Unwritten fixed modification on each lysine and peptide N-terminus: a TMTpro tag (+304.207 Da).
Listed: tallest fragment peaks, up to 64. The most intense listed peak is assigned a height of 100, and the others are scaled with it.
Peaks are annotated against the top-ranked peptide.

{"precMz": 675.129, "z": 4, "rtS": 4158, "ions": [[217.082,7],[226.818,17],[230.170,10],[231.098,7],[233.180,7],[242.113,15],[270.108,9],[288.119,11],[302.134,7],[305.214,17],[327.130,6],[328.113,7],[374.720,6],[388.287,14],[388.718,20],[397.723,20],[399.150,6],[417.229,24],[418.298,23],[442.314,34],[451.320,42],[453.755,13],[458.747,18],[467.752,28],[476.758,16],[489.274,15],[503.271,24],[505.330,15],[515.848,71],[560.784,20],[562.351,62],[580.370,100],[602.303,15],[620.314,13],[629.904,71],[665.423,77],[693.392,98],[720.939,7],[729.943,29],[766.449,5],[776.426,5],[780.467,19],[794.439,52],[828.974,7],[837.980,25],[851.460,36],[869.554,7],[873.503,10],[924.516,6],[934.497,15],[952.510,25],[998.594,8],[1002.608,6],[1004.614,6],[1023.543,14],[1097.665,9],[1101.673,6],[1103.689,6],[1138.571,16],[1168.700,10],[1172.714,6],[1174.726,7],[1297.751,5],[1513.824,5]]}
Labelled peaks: y1 at 451.320, y2++ at 442.314, y3++ at 515.848, y4++ at 580.370, y5++ at 629.904, y6++ at 665.423, y7++ at 729.943, y8++ at 780.467, y9++ at 837.980, y10++ at 873.503, b1 at 418.298, b2 at 505.330, b3 at 562.351, b4 at 693.392, b5 at 794.439, b6 at 851.460, b7 at 952.510, b8 at 1023.543, b9 at 1138.571, y7-H2O++ at 720.939, y9-H2O++ at 828.974, b5-H2O at 776.426, b7-H2O at 934.497, a5 at 766.449, a7 at 924.516, int DT at 217.082, int TE at 231.098, int TAD-H2O at 270.108, int TAD at 288.119, int TEA at 302.134, cleaved tag at 305.214
Match: LSGMTGTADTEAVEFKK
Match confidence: 99%
Chemical formula: C100[13C]21H200N22[15N]6O37S
Theoretical neutral mass: 2696.4877 Da
Cleavages seen: 16 of 16
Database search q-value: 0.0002
Protein match: Protein translocase subunit SecA (secA, Q6MR29)
Position in protein: 369-385
Species: Bdellovibrio bacteriovorus

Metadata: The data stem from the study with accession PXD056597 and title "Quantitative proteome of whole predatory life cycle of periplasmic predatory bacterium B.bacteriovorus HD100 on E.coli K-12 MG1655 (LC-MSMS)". The sample was prepared from Bdellovibrio bacteriovorus HD100. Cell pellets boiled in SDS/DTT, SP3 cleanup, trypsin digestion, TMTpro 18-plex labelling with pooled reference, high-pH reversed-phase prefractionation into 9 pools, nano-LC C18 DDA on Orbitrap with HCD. Experimental condition: strain: HD100 and K-12 MG1655; material: cell pellet; genotype: wild type; medium: Ca/HEPES buffer. Enzymatic digestion was performed using trypsin. Instrument = Orbitrap Fusion Lumos.